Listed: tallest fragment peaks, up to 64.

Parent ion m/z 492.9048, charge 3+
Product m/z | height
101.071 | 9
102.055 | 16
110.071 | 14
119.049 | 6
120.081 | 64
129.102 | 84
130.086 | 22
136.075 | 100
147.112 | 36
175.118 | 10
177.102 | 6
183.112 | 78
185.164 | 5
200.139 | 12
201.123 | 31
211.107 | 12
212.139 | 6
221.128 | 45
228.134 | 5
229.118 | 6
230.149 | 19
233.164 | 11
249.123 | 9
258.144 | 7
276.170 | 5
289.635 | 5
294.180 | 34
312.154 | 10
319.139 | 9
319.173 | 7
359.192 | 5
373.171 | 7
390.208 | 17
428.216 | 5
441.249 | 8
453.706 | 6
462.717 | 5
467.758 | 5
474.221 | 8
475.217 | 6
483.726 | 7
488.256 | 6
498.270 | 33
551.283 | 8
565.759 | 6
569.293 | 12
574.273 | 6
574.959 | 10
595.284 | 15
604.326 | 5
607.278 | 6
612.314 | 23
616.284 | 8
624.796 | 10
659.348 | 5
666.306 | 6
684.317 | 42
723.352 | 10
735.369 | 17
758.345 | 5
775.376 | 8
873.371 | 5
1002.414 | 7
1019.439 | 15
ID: EVTKEDYNGFFK (confident)
Modifications: none | Elemental formula: C68H97N15O22 | Mass error: -0.5 ppm | Explained intensity: 71% | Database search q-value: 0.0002 | Precursor neutral mass: 1475.693 Da | Order taken from the database: E1-V2, E5-D6
Assigned peaks:
* 102.055 = a1+
* 120.081 = immonium F
* 129.102 = y1-H2O+
* 130.086 = y1-NH3+
* 136.075 = immonium Y
* 147.112 = y1+
* 201.123 = a2+
* 211.107 = b2-H2O+
* 212.139 = int. TK-H2O
* 221.128 = y3++
* 229.118 = b2+
* 230.149 = int. TK
* 258.144 = int. KE
* 276.170 = y2-H2O+
* 294.180 = y2+
* 312.154 = b3-H2O+
* 319.139 = int. NGF
* 359.192 = int. TKE
* 373.171 = int. KED
* 441.249 = y3+
* 474.221 = int. TKED
* 498.270 = y4+
* 565.759 = y9-NH3++
* 569.293 = b5-H2O+
* 574.273 = y9++
* 595.284 = y5-NH3+
* 612.314 = y5+
* 616.284 = y10-NH3++
* 624.796 = y10++
* 684.317 = b6-H2O+
* 758.345 = y6-NH3+
* 775.376 = y6+
* 873.371 = y7-NH3+
* 1002.414 = y8-NH3+
* 1019.439 = y8+

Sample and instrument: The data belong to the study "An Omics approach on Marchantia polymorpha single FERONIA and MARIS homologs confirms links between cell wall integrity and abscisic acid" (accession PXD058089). In terms of species, the sample is from Marchantia polymorpha. Sample details: run type: fraction series; material: thallus with rhizoids; pooled conditions: Tak-1, Tak-2, Mpfer-1, Mpmri-1; extract: strong cation exchange fractionation; fraction: SCX fraction 7. Digestion of the proteins employed trypsin. Data were collected with HCD fragmentation on Q Exactive Plus.